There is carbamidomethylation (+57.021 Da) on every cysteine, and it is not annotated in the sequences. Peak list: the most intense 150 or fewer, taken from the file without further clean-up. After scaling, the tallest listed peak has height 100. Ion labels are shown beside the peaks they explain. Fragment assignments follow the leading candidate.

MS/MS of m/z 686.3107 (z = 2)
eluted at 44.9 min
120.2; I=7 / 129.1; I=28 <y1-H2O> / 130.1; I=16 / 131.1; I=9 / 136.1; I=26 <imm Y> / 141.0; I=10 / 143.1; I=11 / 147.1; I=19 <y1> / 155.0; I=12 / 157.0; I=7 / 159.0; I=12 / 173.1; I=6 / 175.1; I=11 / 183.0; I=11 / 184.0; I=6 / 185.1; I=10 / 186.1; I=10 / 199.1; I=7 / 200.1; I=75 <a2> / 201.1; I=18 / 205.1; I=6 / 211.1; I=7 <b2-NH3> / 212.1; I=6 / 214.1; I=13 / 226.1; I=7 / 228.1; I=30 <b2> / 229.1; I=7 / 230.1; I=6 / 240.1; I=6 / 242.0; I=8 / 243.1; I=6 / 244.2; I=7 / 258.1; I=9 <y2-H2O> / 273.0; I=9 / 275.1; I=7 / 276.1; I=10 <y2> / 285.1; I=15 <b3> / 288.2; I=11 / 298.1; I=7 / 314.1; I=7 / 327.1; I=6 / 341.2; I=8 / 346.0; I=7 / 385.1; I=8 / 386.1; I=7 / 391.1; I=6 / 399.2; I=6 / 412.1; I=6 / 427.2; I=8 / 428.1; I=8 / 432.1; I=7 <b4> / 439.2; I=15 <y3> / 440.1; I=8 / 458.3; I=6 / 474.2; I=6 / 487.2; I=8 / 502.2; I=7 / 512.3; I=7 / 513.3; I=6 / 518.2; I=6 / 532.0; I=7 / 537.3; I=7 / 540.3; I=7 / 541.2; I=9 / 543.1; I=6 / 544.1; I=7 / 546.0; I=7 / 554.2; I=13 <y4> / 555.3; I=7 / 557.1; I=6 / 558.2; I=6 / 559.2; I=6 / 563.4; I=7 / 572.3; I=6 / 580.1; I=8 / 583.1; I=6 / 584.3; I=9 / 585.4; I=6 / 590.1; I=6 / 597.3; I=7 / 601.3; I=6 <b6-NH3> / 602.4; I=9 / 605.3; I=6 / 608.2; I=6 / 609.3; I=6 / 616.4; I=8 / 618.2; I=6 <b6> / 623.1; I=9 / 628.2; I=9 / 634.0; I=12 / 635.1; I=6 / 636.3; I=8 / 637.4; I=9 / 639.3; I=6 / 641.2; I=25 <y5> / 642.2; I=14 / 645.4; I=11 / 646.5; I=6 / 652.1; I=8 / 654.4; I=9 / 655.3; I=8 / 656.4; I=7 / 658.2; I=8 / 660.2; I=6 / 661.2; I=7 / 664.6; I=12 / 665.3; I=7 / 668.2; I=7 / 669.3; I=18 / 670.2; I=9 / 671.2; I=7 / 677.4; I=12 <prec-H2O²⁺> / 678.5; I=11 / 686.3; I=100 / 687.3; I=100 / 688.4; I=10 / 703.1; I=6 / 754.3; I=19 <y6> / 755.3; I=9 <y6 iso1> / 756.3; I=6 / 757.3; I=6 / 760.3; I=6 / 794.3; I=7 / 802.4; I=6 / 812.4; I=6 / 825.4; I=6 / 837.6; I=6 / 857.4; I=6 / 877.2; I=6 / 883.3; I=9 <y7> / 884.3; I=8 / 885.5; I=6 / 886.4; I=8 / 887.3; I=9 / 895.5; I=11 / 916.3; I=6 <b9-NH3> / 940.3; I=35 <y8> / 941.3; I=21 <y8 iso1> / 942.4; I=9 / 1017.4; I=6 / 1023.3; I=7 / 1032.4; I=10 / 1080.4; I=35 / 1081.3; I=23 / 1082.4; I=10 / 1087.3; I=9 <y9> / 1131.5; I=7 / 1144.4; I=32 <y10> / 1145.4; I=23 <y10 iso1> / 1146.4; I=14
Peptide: NLGM[Oxidation]GELSDYEK
Probability: 99%
PTMs: oxidation on M4; Precursor mass error: +3.2 ppm; Matched intensity: 28%; Cleavages seen: 10 of 11; Protein match: Malate dehydrogenase (A0A913X2K8); Residues the ladder does not order: N1-L2

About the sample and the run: organism=Exaiptasia diaphana. Conditions of this sample: material: host tissue fraction (symbionts removed). Protein digestion was performed with trypsin. Run on Orbitrap Fusion Lumos, fragmented with HCD. Fragment m/z values are accurate only to about 0.5.